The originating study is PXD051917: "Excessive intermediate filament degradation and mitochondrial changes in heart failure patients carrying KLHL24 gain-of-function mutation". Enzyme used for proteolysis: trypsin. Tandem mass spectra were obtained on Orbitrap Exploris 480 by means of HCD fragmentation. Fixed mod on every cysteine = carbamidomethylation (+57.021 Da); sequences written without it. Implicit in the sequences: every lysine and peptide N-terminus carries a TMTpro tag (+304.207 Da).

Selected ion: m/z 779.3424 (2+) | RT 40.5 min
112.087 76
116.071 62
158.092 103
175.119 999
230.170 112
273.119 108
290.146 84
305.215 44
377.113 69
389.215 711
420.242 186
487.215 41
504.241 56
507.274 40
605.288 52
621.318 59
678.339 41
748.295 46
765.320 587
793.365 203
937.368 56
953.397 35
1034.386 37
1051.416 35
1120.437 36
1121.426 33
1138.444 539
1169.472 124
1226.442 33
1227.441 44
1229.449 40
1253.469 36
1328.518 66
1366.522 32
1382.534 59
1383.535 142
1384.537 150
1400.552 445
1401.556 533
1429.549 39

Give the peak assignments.
mz,ion
112.087,R-17 immonium
158.092,y1-17
175.119,y1
273.119,y2-17
290.146,y2
305.215,tag ion
377.113,internal DCT
389.215,y3
420.242,b1
487.215,y4-17
504.241,y4
507.274,b2
605.288,y5
621.318,b3
678.339,b4
748.295,y6-17
765.320,y6
793.365,b5
937.368,y8
953.397,b6
1034.386,y9-17
1051.416,y9
1120.437,y10-18
1121.426,y10-17
1138.444,y10
1169.472,b8

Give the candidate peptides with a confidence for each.
DSNGDCTDVDR
Probability: 99%

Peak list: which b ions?
b1, b2, b3, b4, b5, b6 and b8.

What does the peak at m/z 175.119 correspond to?
What appears at m/z 175.119 is y1, namely the last residue (R), charge 1+.